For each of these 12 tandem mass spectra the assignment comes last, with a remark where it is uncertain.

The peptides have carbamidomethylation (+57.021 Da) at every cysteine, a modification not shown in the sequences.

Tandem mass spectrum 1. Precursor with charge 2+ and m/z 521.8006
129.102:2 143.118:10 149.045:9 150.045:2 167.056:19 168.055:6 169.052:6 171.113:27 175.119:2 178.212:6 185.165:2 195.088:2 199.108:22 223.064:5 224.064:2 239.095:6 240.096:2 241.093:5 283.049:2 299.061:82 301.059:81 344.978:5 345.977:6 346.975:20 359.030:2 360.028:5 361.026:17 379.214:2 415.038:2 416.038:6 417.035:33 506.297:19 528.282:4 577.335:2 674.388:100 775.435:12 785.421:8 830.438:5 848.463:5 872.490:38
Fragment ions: no assignments
Best candidate: no reliable match

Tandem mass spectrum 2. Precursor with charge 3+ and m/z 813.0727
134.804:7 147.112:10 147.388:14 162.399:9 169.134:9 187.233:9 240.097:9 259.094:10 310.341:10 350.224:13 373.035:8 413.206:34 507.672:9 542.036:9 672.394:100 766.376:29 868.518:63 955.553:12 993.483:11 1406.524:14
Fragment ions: no assignments
Best candidate: no reliable match

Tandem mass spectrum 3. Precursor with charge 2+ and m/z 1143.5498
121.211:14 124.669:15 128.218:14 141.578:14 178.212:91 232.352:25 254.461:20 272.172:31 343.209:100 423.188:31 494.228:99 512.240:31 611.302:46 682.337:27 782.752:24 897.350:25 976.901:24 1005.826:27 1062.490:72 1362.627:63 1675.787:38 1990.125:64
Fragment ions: 272.17 -> y2; 343.21 -> y3; 1062.49 -> y10; 1362.63 -> y13; 1675.79 -> y16; 512.24 -> b5; 611.30 -> b6; 682.34 -> b7; 423.19 -> b4-H2O; 494.23 -> b5-H2O
Best candidate: (pyro)-QLESAVAEISNVSEGEMSVAPR (fairly high, 90%)
Monoisotopic mass: 2285.0845 Da
Mass error: +0.2 ppm

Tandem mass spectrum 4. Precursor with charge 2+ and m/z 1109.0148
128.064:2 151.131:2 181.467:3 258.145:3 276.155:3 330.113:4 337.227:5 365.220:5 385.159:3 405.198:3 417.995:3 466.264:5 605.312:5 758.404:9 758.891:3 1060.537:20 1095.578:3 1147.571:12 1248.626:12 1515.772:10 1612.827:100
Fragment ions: 276.16 -> y2; 405.20 -> y3; 605.31 -> y5; 1060.54 -> y9; 1147.57 -> y10; 1248.63 -> y11; 1515.77 -> y14; 1612.83 -> y15; 330.11 -> b3; 258.15 -> y2-H2O; 365.22 -> int(PPGL); 466.26 -> int(PPGLT)
Best candidate: (pyro)-QMSMGSPPGLTSPLNMSIEEK (fairly high, 90%)
Monoisotopic mass: 2216.0163 Da
Mass error: -0.6 ppm

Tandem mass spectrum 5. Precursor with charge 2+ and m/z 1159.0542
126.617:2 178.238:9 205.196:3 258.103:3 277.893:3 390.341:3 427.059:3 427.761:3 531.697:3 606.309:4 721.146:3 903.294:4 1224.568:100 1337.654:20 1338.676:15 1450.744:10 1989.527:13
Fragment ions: 1224.57 -> y12; 1337.65 -> y13; 1450.74 -> y14
Best candidate: LAM(ox)QEFMILPTGAASFSEAMR (very low, 30%) or LAMQEFM(ox)ILPTGAASFSEAMR (very low, 25%) or another sequence or form (low, 45%)
The doubt is over which residue is modified.

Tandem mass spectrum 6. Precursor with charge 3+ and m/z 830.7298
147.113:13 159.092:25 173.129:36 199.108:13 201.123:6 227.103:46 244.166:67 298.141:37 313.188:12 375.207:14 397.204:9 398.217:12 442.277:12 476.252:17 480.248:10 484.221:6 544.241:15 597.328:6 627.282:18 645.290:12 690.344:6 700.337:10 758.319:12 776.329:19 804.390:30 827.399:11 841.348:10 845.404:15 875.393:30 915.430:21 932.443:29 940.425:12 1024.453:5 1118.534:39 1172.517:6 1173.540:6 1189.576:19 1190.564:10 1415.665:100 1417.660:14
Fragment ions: 147.11 -> y1; 244.17 -> y2; 375.21 -> y3; 476.25 -> y4; 690.34 -> y6; 804.39 -> y7; 932.44 -> y8; 1118.53 -> y9; 1189.58 -> y10; 1415.67 -> y12; 201.12 -> b2; 597.33 -> b6; 845.40 -> b8; 915.43 -> y8-NH3; 1172.52 -> y10-NH3; 480.25 -> b5-H2O; 827.40 -> b8-H2O; 173.13 -> a2; 199.11 -> int(PE-CO); 227.10 -> int(PE); 298.14 -> int(PEA); 484.22 -> int(PEAW); 544.24 -> int(PEAVM(ox)); 645.29 -> int(PEAVM(ox)T); 159.09 -> immonium W
Best candidate: SLPEAVM(ox)TMVPEAWQNDVTMPK (high, 98%)
Monoisotopic mass: 2489.1641 Da
Mass error: +1.4 ppm

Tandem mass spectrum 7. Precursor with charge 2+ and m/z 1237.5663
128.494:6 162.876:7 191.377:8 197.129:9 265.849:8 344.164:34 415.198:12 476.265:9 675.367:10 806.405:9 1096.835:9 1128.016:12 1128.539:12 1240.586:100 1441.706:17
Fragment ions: 476.27 -> y4; 675.37 -> y6; 806.41 -> y7; 1240.59 -> y11; 197.13 -> int(VP); 344.16 -> int(PVM(ox)); 415.20 -> int(PVM(ox)A)
Best candidate: GVPVM(ox)ASNM(ox)DTVGTFEMAQELSK (low, 60%) or another sequence or form (low, 40%)

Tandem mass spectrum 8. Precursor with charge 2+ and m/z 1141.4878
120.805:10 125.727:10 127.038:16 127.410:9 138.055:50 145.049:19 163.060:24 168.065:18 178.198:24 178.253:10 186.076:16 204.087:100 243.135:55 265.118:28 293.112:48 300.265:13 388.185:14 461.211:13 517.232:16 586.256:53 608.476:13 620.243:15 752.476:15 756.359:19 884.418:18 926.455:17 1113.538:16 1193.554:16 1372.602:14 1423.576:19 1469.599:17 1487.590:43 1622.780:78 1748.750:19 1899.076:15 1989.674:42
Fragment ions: 586.26 -> y4; 756.36 -> y6; 884.42 -> y7; 1487.59 -> y12; 293.11 -> b2; 1423.58 -> y12-CH4SO; 1469.60 -> y12-H2O; 388.19 -> b3-H2O; 517.23 -> b4-H2O; 265.12 -> a2
Best candidate: EYLEFLDDEEDQGIYM(ox)EK (fairly high, 90%)
Monoisotopic mass: 2280.9620 Da
Mass error: -0.4 ppm

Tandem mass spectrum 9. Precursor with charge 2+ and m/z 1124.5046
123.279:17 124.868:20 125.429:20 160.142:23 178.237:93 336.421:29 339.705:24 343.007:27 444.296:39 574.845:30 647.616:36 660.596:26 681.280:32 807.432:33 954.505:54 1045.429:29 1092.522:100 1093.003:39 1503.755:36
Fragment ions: 444.30 -> y4; 807.43 -> y7; 954.51 -> y8; 681.28 -> b7
Best candidate: (pyro)-QGPSDNVM(ox)NNTHFTFDLVGR (low, 60%) or another sequence or form (low, 40%)

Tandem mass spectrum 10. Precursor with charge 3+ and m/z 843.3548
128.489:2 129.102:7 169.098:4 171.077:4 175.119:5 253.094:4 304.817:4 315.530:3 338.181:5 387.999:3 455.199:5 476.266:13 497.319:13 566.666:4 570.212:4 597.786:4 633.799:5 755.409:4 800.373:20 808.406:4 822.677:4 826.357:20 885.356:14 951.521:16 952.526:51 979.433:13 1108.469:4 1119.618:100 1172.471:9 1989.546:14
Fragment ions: 175.12 -> y1; 1172.47 -> y8; 570.21 -> b5; 885.36 -> b8; 979.43 -> y7-CH4SO; 1108.47 -> y8-CH4SO; 171.08 -> b2-H2O
Best candidate: STEHDSEVKDDLEEYM(ox)EYHR (low, 60%) or another sequence or form (low, 40%)

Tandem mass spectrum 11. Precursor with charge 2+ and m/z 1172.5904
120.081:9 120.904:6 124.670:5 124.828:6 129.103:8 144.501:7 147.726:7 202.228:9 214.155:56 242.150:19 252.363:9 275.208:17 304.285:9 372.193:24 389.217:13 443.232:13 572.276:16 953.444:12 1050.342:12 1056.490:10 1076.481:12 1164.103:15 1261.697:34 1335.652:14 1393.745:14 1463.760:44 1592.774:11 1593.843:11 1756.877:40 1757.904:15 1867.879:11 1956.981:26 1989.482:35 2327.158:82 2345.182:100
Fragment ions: 275.21 -> y2; 1261.70 -> y11; 1463.76 -> y13; 242.15 -> b2; 389.22 -> b3; 129.10 -> y1-H2O; 1867.88 -> y16-NH3; 372.19 -> b3-NH3; 443.23 -> b4-NH3; 572.28 -> b5-NH3; 214.16 -> a2; 120.08 -> immonium F
Best candidate: QIFAEYEAMTGKDIEETIKK (fairly high, 90%)
Monoisotopic mass: 2343.1668 Da
Mass error: -0.2 ppm
Species: Trichoplusia ni

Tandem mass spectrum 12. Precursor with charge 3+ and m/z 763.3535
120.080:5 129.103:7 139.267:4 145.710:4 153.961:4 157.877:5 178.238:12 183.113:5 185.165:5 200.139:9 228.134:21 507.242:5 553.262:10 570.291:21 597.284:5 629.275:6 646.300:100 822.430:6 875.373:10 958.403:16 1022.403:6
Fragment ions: 646.30 -> y5; 875.37 -> y7; 1022.40 -> y8; 228.13 -> b2; 570.29 -> b5; 629.28 -> y5-NH3; 958.40 -> y8-CH4SO; 553.26 -> b5-NH3; 200.14 -> a2
Best candidate: QVLDNPLVQQMM(ox)NDPENMR (medium, 75%) or QVLDNPLVQQM(ox)MNDPENMR (very low, 15%)
The doubt is over which residue is modified.

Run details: The study's record names Spodoptera frugiperda and Trichoplusia ni. The protease here was trypsin. Charge deconvolution was applied to those fragments whose charge was readable.